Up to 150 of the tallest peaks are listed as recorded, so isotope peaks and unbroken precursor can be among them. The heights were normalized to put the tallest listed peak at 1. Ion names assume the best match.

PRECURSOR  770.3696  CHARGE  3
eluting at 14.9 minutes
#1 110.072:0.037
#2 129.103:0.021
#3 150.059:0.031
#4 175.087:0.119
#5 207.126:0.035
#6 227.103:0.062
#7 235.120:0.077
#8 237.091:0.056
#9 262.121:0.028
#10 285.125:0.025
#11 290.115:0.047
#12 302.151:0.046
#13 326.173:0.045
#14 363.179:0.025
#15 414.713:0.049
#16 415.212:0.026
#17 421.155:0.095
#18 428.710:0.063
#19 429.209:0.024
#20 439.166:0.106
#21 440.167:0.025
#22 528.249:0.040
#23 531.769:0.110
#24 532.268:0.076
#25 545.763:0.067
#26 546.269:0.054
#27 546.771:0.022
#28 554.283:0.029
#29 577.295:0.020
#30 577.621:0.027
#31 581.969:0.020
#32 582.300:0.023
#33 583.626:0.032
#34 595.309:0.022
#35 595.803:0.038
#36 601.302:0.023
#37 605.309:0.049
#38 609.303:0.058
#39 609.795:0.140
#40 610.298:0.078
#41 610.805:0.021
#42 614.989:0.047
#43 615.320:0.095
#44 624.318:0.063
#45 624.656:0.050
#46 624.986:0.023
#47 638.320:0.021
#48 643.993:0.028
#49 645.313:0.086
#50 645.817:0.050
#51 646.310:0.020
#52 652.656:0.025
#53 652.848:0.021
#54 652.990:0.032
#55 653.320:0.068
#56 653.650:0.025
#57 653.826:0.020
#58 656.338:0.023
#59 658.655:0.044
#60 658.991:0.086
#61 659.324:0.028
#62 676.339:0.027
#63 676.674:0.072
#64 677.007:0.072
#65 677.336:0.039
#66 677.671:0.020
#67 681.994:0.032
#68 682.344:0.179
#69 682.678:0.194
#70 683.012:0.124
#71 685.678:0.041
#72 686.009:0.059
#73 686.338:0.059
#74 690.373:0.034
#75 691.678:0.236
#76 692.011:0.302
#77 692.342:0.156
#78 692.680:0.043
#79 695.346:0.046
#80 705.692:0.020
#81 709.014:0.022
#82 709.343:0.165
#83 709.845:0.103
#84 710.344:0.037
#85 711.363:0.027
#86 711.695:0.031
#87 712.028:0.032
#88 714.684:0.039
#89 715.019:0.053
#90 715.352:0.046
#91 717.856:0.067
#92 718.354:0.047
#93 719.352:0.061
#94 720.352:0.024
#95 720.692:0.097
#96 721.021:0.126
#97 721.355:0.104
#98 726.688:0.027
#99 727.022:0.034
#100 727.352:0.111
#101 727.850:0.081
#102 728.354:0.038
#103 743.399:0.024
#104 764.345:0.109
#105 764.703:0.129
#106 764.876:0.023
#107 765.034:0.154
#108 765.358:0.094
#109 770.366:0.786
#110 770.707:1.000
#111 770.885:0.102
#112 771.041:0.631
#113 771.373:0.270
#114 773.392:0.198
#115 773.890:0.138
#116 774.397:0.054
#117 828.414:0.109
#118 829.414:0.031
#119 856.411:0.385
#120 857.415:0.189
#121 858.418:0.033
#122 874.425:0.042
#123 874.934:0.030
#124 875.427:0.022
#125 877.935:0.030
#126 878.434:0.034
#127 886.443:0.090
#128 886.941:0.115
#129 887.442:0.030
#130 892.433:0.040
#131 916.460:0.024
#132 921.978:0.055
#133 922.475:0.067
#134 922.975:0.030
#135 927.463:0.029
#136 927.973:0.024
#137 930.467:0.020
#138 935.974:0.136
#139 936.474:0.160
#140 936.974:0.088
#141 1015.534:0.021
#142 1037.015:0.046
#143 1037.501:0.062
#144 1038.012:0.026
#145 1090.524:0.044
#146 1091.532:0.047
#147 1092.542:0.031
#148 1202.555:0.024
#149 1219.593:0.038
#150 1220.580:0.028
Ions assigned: b7 at 856.411; b13 2+ at 773.392; b7 13C at 857.415; b12 2+ at 709.343; b16 2+ 13C at 936.474; precursor-NH3 3+ 13C at 765.034; b10 2+ at 609.795; b13 2+ 13C at 773.890; b16 2+ at 935.974; precursor-NH3 3+ at 764.703; b15 2+ 13C at 886.941; y12 2+ at 727.352; a7 at 828.414; y3 at 439.166; b12 2+ 13C at 709.845; y3-H2O at 421.155; b15 2+ at 886.443; b16 2+ 13C2 at 936.974; b11 2+ at 645.313; y12 2+ 13C at 727.850; b10 2+ 13C at 610.298; internal-HP at 235.120; b9 2+ at 545.763; b7 2+ at 428.710; internal-PE at 227.103; b6 at 719.352; y2 at 237.091; b13 2+ 13C2 at 774.397; b9 2+ 13C at 546.269; b11 2+ 13C at 645.817; b5 at 605.309; internal-W(ox)S at 290.115; y9 at 1091.532; b17 2+ at 1037.015; internal-VW(ox) at 302.151; internal-PEV at 326.173; b9 at 1090.524; y7-H2O at 874.425; internal-PEVW(ox) at 528.249; y7 at 892.433; y12 2+ 13C2 at 728.354; y10 at 1219.593; Imm-H at 110.072; b12 2+ 13C2 at 710.344; internal-HP-CO at 207.126; b15-NH3 2+ 13C at 878.434; internal-PHQAQK at 690.373; b7 13C2 at 858.418; y1 at 150.059; y9 13C at 1092.542; a7 13C at 829.414; b15-NH3 2+ at 877.935; b15 2+ 13C2 at 887.442; b16-NH3 2+ at 927.463; internal-W(ox)S-CO at 262.121; y3 13C at 440.167; internal-PHQ at 363.179; b7 2+ 13C at 429.209; y10-NH3 at 1202.555; b6 13C at 720.352; b13-NH3 2+ at 764.876; y7-H2O 13C at 875.427; b9 2+ 13C2 at 546.771; b10 2+ 13C2 at 610.805
Proposed peptide: VYRGENHPHQAQKPEVW(ox)SM (leaning, 80%); or VYRGENHPHQAQKPEVWSM(ox) (doubtful, 15%)
These differ only in where the modification sits.

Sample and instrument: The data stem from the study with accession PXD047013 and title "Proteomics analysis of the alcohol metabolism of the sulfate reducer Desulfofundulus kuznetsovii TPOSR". Sample origin: Desulfofundulus sp. TPOSR. Conditions of this sample: strain: TPOSR (DSM 110707); genome: GCF_011393055.1; material: cells; treatment: lactate (20 mM) as electron donor; time: mid-exponential phase. enzyme=trypsin. Fragmentation: HCD; instrument: Orbitrap Exploris 480.